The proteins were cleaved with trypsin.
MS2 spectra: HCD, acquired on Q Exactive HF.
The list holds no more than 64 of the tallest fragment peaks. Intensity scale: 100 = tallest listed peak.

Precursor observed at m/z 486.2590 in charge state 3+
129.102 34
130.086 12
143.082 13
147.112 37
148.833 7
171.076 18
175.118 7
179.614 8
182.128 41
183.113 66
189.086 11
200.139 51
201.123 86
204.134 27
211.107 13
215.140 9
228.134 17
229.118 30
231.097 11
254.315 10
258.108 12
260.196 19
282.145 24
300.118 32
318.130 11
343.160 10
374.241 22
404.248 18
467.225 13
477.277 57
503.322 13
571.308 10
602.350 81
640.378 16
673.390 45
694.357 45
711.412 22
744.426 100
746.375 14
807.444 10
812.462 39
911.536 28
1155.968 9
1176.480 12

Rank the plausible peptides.
VESTEVTAHVSIGK
Est. probability: 99%
Alternatives: nothing close

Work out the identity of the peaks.
129.102  y1-H2O
130.086  y1-NH3
147.112  y1
201.123  a2
204.134  y2
211.107  b2-H2O
229.118  b2
300.118  internal EST-H2O
318.130  internal EST
404.248  y4
503.322  y5
571.308  y11 2+
640.378  y6
711.412  y7
812.462  y8
911.536  y9

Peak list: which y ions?
y1, y2, y4, y5, y6, y7, y8, y9 and y11.